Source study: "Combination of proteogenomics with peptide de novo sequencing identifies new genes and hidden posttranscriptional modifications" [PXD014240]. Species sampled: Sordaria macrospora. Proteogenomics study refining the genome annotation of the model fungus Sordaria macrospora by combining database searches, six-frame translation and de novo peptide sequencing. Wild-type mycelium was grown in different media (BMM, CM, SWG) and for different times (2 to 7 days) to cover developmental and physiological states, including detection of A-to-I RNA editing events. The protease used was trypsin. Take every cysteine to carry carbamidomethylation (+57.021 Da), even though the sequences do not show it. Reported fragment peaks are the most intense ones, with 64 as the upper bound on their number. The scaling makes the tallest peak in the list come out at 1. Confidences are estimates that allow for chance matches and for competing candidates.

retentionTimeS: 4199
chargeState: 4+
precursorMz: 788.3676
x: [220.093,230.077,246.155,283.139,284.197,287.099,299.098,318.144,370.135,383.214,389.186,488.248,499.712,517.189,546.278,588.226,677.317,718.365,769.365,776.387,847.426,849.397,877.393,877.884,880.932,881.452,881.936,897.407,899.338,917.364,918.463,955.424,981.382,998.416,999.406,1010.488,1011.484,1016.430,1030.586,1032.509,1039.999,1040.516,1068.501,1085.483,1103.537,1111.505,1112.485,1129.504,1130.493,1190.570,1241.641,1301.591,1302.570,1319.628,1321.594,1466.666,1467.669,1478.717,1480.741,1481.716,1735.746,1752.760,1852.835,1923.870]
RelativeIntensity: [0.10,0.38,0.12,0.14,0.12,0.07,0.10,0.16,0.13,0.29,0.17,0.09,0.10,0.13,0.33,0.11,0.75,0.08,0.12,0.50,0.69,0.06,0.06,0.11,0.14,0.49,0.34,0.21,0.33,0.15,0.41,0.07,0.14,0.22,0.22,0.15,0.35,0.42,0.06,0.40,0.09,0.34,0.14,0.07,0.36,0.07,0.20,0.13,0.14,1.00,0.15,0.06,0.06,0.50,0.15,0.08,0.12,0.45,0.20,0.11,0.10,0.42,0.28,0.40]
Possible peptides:
1) NDSAEAGNGTVLVAVGDNFESANAAVMYHAR: 99%
PTMs: none; Formula: C132H204N40O48S; Calculated mass: 3149.4472 Da; Share of listed intensity explained: 64%; Bonds covered: 19 of 30; From protein: Alpha-galactosidase (SMACR_05810, A0A8S8ZLT1); Residues: 268-298; Organism: Sordaria macrospora; Measured neutral mass: 3149.441 Da; Residues whose order the peaks leave open: N1-D2, S3-E5, G7-T10, V13-V15, G16-N18, A30-R31
Matched peaks:
230.077 b2
246.155 y2
284.197 int LVA
287.099 int GDN
299.098 b3-H2O
370.135 b4-H2O
383.214 y3
517.189 b5
546.278 y4
588.226 b6
677.317 y5
776.387 y6
847.426 y7
899.338 b10-H2O
917.364 b10
918.463 y8
998.416 b11-H2O
999.406 b11-NH3
1011.484 y19++
1016.430 b11
1032.509 y9
1103.537 y10
1111.505 b12-H2O
1112.485 b12-NH3
1129.504 b12
1190.570 y11
1301.591 y12-H2O
1302.570 y12-NH3
1319.628 y12
1466.666 y13
1467.669 y13 isotope
1735.746 y16-NH3
1752.760 y16